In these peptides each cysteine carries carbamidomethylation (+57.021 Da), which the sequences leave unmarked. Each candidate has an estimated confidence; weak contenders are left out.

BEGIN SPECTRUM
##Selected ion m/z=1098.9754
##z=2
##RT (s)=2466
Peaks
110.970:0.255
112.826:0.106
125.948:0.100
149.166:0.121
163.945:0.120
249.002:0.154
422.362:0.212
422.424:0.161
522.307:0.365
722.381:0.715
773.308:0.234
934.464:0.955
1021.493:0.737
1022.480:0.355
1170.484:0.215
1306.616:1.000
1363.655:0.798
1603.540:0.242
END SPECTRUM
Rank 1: GSSSQEEEGPSTSPDAESLFR [0.90]
Formula: C89H137N25O40 | Error: -4.2 ppm | Intensity explained: 67% | Cleavages seen: 6 of 20 | Protein match: Melanoma-associated antigen 4 (MAGEA4, P43358) | Location: 87-107 | Species: Homo sapiens | Observed mass: 2195.936 Da
What each peak is:
ion	m/z
y4	522.307
y6	722.381
y8	934.464
y9	1021.493
y12	1306.616
y13	1363.655

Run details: The sample is from Homo sapiens. Frag. method: HCD.